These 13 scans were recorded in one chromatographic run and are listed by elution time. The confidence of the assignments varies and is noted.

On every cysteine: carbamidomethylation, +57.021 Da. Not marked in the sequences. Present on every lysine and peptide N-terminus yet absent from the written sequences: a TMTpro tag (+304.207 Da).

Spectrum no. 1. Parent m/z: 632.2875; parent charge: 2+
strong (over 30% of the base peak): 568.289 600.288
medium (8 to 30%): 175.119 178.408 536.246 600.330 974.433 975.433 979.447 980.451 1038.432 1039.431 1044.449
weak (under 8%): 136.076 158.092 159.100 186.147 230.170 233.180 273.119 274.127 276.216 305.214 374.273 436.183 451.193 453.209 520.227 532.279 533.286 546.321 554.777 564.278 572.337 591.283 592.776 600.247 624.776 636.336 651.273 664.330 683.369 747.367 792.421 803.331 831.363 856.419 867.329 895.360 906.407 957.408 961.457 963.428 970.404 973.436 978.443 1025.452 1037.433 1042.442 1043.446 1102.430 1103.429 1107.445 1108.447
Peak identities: no assignments
Proposed sequence: no reliable match
Observed mass: 1262.560 Da

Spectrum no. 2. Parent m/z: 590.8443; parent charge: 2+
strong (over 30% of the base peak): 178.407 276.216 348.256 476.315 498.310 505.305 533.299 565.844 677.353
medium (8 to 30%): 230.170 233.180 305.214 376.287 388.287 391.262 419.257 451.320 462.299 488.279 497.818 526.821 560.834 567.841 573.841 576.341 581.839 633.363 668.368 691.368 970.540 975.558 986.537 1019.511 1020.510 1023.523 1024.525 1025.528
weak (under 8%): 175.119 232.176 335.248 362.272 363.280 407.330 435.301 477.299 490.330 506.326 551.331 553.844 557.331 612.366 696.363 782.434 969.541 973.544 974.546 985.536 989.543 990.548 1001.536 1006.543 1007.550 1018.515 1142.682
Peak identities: no assignments
Proposed sequence: none found
Observed mass: 1179.674 Da

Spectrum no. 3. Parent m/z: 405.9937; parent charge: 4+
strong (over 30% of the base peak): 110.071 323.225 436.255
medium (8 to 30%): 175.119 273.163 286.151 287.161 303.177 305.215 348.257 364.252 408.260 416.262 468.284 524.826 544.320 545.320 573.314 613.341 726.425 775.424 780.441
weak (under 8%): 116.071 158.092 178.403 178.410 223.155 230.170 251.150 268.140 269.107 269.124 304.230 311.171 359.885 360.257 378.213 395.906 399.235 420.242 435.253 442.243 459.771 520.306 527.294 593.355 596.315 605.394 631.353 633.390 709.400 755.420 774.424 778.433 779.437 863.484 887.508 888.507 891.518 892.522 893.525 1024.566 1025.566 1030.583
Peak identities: no assignments
Proposed sequence: unknown
Observed mass: 1619.946 Da

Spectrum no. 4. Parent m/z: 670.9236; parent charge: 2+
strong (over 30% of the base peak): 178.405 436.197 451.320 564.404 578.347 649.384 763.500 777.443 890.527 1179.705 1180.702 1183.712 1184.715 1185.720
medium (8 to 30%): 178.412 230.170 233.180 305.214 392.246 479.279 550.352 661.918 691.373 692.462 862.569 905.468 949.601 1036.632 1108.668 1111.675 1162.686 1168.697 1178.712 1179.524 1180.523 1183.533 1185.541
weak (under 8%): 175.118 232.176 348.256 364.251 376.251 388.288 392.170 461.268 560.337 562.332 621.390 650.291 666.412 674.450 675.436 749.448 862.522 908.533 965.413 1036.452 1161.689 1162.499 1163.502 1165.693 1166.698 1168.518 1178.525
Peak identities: y1 = 451.32 | y2 = 564.40 | y3 = 692.46 | y4 = 763.50 | y5 = 862.57 | y6 = 949.60 | b1 = 392.25 | b2 = 479.28 | b3 = 578.35 | b4 = 649.38 | b5 = 777.44 | b6 = 890.53 | y3-H2O = 674.45 | y3-NH3 = 675.44 | b2-H2O = 461.27 | b3-H2O = 560.34 | a1 = 364.25 | a3 = 550.35 | a4 = 621.39 | a5 = 749.45 | parent-H2O 2+ = 661.92 | tag ion = 305.21
Proposed sequence: SSVAQIK 90%
Mods: only the fixed ones
Bonds covered: 6 of 6
Observed mass: 1339.833 Da

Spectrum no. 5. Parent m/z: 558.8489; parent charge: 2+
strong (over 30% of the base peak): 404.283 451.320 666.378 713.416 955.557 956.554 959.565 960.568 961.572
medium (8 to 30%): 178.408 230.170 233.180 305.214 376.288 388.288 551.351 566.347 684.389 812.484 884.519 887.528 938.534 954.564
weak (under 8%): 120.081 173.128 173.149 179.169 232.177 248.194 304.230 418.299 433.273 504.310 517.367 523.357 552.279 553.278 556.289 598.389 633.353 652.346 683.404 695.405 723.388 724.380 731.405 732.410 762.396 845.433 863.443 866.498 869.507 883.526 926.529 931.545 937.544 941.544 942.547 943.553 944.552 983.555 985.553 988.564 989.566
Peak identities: no assignments
Proposed sequence: unassigned
Observed mass: 1115.683 Da

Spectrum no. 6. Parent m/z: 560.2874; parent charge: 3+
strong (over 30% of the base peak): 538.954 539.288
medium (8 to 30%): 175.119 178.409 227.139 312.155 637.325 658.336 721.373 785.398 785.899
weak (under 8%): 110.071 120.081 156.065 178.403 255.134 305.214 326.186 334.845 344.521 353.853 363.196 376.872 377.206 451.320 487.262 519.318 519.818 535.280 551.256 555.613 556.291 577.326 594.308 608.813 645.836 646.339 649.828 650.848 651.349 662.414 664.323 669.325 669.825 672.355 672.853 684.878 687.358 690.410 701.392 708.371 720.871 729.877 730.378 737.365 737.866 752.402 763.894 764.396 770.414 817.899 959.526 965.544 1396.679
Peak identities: no assignments
Proposed sequence: unidentified
Observed mass: 1677.840 Da

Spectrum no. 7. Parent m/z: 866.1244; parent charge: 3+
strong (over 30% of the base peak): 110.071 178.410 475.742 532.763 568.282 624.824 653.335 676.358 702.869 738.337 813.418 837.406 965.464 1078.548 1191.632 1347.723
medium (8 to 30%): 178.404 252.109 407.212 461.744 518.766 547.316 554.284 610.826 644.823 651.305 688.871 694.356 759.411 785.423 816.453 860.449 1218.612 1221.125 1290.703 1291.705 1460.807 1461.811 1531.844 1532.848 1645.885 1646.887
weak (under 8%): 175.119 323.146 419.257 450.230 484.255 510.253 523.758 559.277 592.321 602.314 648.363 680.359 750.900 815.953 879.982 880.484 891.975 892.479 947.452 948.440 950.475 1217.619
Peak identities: no assignments
Proposed sequence: unassigned
Observed mass: 2595.351 Da

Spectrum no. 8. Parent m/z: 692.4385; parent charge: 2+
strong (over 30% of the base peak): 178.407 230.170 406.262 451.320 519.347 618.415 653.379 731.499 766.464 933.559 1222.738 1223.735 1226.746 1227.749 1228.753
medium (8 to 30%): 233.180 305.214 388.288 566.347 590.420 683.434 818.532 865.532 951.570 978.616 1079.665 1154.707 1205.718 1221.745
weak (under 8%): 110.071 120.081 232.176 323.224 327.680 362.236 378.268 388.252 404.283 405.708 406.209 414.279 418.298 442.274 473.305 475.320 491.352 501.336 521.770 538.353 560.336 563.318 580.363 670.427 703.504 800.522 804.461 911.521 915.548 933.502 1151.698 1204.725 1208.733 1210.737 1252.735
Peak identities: y1 = 451.32 | y2 = 566.35 | y3 = 653.38 | y4 = 766.46 | y5 = 865.53 | y6 = 978.62 | b1 = 406.26 | b2 = 519.35 | b3 = 618.42 | b4 = 731.50 | b5 = 818.53 | b6 = 933.56 | b2-H2O = 501.34 | b5-H2O = 800.52 | b6-H2O = 915.55 | a1 = 378.27 | a2 = 491.35 | a3 = 590.42 | a4 = 703.50 | parent-H2O 2+ = 683.43 | tag ion = 305.21
Proposed sequence: TLVLSDK 95%
Mods: only the fixed ones
Bonds covered: 6 of 6
Observed mass: 1382.862 Da

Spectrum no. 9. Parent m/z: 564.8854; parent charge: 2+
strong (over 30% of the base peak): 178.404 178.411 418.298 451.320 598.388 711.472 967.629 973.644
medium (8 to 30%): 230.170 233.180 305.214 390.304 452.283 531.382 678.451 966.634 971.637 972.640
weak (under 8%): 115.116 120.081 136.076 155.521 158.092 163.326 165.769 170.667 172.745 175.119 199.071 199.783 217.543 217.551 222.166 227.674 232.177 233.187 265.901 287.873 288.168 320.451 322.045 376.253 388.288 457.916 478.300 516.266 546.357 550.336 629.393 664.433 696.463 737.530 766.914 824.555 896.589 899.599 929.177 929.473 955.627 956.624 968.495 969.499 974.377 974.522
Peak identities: no assignments
Proposed sequence: no confident match
Observed mass: 1127.756 Da

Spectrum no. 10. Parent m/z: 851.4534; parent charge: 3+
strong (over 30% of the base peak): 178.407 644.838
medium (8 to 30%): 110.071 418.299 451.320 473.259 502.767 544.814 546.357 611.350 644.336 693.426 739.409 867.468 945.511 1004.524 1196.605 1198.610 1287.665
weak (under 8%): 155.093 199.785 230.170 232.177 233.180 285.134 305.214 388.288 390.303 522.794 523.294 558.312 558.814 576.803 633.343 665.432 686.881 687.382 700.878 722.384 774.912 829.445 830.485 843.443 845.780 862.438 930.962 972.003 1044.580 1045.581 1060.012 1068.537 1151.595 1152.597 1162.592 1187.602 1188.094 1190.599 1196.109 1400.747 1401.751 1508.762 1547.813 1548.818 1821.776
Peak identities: no assignments
Proposed sequence: none found
Observed mass: 2551.338 Da

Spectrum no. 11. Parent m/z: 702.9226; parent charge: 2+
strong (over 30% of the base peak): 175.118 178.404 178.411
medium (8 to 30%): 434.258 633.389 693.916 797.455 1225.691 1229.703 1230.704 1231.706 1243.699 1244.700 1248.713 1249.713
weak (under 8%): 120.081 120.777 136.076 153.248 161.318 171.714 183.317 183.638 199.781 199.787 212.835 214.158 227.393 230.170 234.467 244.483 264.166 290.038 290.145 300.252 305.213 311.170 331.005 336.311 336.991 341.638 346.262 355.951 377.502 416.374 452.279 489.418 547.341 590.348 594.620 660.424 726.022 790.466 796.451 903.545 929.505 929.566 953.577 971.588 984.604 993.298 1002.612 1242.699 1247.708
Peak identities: no assignments
Proposed sequence: not identified
Observed mass: 1403.831 Da

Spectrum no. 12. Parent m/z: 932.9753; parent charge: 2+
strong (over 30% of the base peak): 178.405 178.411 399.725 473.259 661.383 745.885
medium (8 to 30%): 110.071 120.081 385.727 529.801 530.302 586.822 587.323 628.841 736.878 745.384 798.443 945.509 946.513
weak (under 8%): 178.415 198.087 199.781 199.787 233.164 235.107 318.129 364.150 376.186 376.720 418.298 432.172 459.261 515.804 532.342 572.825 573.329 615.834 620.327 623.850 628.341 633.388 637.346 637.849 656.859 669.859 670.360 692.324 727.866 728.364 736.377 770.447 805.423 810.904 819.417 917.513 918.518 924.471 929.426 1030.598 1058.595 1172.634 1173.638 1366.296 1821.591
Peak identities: no assignments
Proposed sequence: no reliable match
Observed mass: 1863.936 Da

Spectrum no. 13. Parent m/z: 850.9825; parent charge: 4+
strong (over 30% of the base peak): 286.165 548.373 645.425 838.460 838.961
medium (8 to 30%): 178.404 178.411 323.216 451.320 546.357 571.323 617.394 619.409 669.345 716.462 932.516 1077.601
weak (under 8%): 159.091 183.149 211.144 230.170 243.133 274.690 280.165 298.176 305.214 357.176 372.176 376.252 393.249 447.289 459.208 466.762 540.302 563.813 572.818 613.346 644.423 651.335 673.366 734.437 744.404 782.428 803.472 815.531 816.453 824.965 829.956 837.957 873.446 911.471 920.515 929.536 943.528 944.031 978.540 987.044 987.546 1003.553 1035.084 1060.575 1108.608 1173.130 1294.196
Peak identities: no assignments
Proposed sequence: no confident match
Observed mass: 3399.901 Da

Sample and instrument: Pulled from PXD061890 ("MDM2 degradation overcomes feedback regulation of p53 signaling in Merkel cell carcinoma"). Species sampled: Homo sapiens. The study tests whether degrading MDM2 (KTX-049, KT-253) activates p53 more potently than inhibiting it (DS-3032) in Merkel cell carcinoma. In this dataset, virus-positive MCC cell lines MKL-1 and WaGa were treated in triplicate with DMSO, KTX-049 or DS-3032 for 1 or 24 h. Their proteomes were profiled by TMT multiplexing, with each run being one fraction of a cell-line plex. The proteins were cleaved with trypsin. Instrument and fragmentation method: Orbitrap Fusion Lumos, HCD.